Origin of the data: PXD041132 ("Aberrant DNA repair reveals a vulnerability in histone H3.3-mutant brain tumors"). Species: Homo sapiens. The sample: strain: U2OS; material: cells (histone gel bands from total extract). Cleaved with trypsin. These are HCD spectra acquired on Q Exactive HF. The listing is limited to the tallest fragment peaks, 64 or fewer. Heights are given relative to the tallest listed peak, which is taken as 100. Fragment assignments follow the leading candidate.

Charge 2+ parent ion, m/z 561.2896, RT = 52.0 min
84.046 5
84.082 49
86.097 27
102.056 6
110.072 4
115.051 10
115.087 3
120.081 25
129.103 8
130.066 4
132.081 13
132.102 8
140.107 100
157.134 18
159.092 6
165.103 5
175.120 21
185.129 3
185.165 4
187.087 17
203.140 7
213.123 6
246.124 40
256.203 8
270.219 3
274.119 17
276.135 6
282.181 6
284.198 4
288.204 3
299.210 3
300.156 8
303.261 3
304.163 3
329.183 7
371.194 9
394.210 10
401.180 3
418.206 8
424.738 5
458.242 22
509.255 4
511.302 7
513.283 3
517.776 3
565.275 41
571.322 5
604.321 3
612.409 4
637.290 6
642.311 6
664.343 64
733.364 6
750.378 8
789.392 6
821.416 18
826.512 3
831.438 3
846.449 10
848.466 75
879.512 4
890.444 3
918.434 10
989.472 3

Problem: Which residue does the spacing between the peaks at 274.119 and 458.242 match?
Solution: Gap: 184.123 | Match: lysine (K) with propionylation | Residue mass: 184.121

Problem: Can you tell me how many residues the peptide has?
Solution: Length: 8 residues.

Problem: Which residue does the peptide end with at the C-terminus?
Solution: Arginine, symbol R.

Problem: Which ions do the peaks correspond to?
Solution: immonium E-18 84.046, immonium E 102.056, immonium F 120.081, immonium W 159.092, y1 175.120, a2 246.124, K[+56.0262]V-28 internal 256.203, b2 274.119, K[+56.0262]V internal 284.198, y2 304.163, y3-17 401.180, y3 418.206, y6(2+) 424.738, b3 458.242, y7(2+) 517.776, y4 565.275, y5 664.343, y6-17 831.438, y6 848.466

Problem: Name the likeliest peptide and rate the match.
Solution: SWK[+56.0262]VFNER
P(correct): 90%
Also possible: none close